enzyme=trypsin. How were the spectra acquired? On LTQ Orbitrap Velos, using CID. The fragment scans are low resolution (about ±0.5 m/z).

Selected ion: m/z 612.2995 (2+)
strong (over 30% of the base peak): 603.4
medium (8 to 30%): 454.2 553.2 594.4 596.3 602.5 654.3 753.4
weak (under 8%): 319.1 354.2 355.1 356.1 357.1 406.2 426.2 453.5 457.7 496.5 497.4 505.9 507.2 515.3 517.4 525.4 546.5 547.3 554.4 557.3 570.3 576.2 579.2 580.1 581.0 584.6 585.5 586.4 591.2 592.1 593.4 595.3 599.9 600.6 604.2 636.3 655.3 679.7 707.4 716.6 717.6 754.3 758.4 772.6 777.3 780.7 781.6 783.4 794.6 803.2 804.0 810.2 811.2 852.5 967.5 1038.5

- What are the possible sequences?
  QGADVVTFSGDK 99%

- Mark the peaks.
  603.4 [precursor-H2O^2], 654.3 [y6], 753.4 [y7], 553.2 [y5], 454.2 [b5-NH3], 355.1 [b4-NH3], 852.5 [y8], 406.2 [y4], 754.3 [y7 M+1], 967.5 [y9], 655.3 [y6 M+1], 356.1 [b4-NH3 M+1], 554.4 [y5 M+1]

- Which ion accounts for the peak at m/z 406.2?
  m/z 406.2 = y4; the last 4 residues (SGDK), charge 1+.